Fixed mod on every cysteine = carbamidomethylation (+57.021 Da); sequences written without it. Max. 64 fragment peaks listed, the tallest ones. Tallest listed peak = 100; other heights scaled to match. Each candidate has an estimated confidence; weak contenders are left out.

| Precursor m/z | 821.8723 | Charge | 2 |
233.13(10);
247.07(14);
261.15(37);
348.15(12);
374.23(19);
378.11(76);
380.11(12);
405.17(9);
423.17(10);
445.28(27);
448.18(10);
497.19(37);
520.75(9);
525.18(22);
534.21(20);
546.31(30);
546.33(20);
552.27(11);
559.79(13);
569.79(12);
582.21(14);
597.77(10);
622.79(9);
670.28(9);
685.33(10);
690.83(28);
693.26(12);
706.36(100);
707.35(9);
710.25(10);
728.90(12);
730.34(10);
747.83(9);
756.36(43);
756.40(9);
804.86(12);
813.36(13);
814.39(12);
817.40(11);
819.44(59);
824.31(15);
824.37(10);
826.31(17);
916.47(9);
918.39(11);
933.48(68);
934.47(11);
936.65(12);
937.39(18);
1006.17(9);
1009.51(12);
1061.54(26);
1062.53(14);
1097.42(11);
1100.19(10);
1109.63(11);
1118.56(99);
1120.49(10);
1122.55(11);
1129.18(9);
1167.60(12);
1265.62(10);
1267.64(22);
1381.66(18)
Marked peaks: y4 (374.23) | y5 +A (445.28) | y6 +T (546.33) | y7 +C (706.36) | y8 +I (819.44) | y9 +N (933.48) | y10 +Q (1061.54) | y11 +G (1118.56) | y11^2 (559.79) | y12 +F (1265.62) | y13^2 +D (690.83) | y14^2 +M (756.36) | b3 +MMD (378.11) | b4 +F (525.18) | b5 +G (582.21) | b7 +QN (824.31) | b8 +I (937.39) | b9 +C (1097.42) | y9-17 (916.47) | y14-17^2 (747.83) | a4 (497.19) | prec-17^2 (813.36) | int DFGQ (448.18)
First choice: MMDFGQNICTAIGGK [99%]
PTMs: only the fixed ones; Chemical formula: C68H111N19O22S3; Precursor error: -0.8 ppm; Intensity explained: 59%; Bonds covered: 11 of 14; Source protein: F420-non-reducing hydrogenase vhc subunit A (NEF87_001639, A0ABY6HPB6); Location: 150-164; Observed mass: 1641.730 Da; Residues the ladder does not order: I12-K15

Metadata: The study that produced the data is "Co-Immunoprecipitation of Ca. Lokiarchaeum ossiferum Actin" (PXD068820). In terms of species, the sample is from Candidatus Lokiarchaeum ossiferum. Conditions of this sample: material: formaldehyde-crosslinked cell lysate; treatment: IgG beads (control); extract: immunoprecipitation, on-bead digest. Cleaved with trypsin. Acquisition was done on timsTOF HT.